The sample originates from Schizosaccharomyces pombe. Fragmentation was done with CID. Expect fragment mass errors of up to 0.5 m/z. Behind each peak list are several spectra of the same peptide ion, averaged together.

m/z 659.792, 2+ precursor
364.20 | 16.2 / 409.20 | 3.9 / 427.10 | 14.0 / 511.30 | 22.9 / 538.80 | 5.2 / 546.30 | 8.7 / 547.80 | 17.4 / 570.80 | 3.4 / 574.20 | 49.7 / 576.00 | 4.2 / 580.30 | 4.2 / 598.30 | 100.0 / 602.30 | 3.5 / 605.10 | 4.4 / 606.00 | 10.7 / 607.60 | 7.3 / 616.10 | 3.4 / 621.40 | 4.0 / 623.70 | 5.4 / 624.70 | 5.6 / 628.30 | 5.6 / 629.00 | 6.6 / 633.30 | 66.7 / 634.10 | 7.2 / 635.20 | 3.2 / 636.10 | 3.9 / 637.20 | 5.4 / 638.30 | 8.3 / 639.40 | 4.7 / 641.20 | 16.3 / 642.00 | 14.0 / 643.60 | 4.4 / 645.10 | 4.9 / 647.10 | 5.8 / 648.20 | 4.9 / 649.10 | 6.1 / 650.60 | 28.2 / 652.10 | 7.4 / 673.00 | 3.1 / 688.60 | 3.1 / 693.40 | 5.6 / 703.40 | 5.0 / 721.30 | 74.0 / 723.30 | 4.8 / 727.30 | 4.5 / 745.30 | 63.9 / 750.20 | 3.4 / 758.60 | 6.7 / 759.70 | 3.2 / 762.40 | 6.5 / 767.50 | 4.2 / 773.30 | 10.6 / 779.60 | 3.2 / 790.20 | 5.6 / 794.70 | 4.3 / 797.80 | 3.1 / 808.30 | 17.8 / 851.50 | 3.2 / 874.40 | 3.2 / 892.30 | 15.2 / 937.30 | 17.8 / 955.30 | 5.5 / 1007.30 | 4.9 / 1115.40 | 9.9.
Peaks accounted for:
m/z 364.20: y3
m/z 511.30: y4
m/z 598.30: y5
m/z 745.30: y6
m/z 892.30: y7
m/z 1007.30: y8
m/z 547.80: y9^2
m/z 427.10: b4
m/z 574.20: b5
m/z 721.30: b6
m/z 808.30: b7
m/z 955.30: b8
m/z 1115.40: b9
m/z 580.30: y5-H2O
m/z 727.30: y6-H2O
m/z 874.40: y7-H2O
m/z 409.20: b4-H2O
m/z 937.30: b8-H2O
m/z 650.60: prec-H2O^2
ID: Q(-17.03)ISDFFSFC(+57.02)GK - 99%
Modifications: cyclisation to pyroglutamate on Q1 and carbamidomethylation on C9; Formula: C61H83N13O18S; Intensity explained: 60%; Cleavages seen: 8 of 10; Protein match: Protein vip1 (vip1, P87216); Residues the ladder does not order: Q1-I2, G10-K11